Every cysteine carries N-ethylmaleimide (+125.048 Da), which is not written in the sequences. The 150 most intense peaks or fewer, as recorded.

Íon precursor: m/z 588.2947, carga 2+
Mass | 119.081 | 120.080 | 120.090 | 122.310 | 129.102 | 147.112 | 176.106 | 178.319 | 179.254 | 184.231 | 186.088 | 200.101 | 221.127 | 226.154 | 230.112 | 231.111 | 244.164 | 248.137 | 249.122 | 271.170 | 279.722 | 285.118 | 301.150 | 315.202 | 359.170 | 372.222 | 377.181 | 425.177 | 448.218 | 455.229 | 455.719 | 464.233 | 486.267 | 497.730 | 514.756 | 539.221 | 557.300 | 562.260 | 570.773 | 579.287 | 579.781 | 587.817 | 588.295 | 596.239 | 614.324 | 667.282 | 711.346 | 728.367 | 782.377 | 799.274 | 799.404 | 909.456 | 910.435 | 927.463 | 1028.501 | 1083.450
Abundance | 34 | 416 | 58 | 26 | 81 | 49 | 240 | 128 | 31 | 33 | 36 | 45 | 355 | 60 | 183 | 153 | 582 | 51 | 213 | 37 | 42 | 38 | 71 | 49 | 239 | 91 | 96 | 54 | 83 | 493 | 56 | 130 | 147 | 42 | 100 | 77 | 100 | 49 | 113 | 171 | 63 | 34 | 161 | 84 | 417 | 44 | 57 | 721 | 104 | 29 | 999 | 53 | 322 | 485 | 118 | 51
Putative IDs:
  FTQANGANGAPK 99%
Mods: none
Formula: C50H78N16O17
Monoisotopic mass: 1174.5731 Da
Mass error: +1.5 ppm
Explained intensity: 80%
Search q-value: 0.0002
Peaks accounted for: y9 799.404, y8 728.367, y2 244.164, y10 927.463, y7 614.324, imm(F) 120.080, a2 221.127, y10-NH3 910.435, b3-H2O 359.170, b2 249.122, int(TQ) 230.112, precursor-H2O++ 579.287, precursor++ 588.295, b2-H2O 231.111, y5 486.267, y10++ 464.233, y11 1028.501, y9-NH3 782.377, y11++ 514.756, y6 557.300, b3 377.181, y4 372.222, b4 448.218, y1-H2O 129.102, int(TQA) 301.150, precursor-NH3++ 579.781, y2-H2O 226.154, y8-NH3 711.346, y10-NH3++ 455.719, b5 562.260, y1 147.112, y3 315.202, int(QA) 200.101, int(AN) 186.088

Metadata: The study's record names Yarrowia lipolytica and Rhodotorula toruloides. Sample details: strain: IFO0880; material: cells; method: label-free data-dependent acquisition, Orbitrap Fusion Lumos. Proteins were cut into peptides with trypsin. Acquired with HCD fragmentation.